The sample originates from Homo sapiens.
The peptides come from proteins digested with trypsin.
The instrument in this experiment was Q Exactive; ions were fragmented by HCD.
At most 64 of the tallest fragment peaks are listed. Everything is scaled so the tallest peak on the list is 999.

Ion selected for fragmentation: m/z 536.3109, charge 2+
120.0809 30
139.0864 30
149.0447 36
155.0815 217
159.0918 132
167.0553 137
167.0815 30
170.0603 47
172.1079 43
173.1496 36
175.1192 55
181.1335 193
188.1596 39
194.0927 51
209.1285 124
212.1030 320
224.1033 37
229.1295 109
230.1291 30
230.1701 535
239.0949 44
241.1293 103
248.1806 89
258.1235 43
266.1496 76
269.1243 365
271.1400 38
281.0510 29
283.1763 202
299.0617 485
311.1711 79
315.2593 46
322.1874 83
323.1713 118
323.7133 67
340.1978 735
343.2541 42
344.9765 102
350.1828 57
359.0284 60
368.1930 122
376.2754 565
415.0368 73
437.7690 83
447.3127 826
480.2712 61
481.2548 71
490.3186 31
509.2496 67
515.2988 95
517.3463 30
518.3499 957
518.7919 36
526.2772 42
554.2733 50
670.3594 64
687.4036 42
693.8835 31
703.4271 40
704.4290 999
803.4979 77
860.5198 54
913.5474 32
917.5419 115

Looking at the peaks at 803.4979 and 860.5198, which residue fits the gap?
The gap comes to 57.0219. The residue that fits is glycine (G), residue mass 57.0215.

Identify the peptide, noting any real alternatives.
GPGGVWAAK(tmt) (0.99)

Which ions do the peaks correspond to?
155.0815  b2
159.0918  imm W
194.0927  b3-H2O
212.1030  b3
230.1291  int(WA-CO)
230.1701  cleaved tag
241.1293  a4
258.1235  int(WA)
269.1243  b4
311.1711  int(PGGV)
340.1978  a5
350.1828  b5-H2O
368.1930  b5
376.2754  y1
447.3127  y2
518.3499  y3
526.2772  a6
554.2733  b6
687.4036  y4-NH3
704.4290  y4
803.4979  y5
860.5198  y6
917.5419  y7

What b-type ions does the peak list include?
b2, b3, b4, b5 and b6.